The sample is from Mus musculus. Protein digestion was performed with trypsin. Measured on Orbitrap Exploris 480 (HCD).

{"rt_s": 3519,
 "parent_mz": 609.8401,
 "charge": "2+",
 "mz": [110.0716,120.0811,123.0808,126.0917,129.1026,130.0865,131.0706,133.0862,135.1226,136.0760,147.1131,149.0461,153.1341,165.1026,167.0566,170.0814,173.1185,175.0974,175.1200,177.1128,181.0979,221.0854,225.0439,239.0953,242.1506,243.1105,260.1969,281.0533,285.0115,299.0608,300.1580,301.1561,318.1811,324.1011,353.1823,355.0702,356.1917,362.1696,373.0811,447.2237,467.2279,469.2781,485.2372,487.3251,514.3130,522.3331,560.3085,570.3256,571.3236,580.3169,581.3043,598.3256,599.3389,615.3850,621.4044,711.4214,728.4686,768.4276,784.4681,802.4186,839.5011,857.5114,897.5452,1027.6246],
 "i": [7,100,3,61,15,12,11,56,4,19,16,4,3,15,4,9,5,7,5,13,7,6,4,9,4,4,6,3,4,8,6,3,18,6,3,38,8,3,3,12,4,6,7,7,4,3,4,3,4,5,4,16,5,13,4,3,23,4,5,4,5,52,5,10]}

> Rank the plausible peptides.
FK[Malonyl]EIQNLIK
ID confidence: 99%

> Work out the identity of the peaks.
imm F = 120.0811, y1-H2O = 129.1026, y1-NH3 = 130.0865, y1 = 147.1131, y2 = 260.1969, internal-IQN = 356.1917, b2 = 362.1696, internal-IQNL = 469.2781, internal-EIQN = 485.2372, y4 = 487.3251, y5 = 615.3850, y6 = 728.4686, y7-H2O = 839.5011, y7 = 857.5114

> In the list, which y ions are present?
y1, y2, y4, y5, y6 and y7.

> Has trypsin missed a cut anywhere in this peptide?
No.

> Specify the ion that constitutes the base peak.
Ion imm F is the peak at m/z 120.0811: the immonium ion of phenylalanine.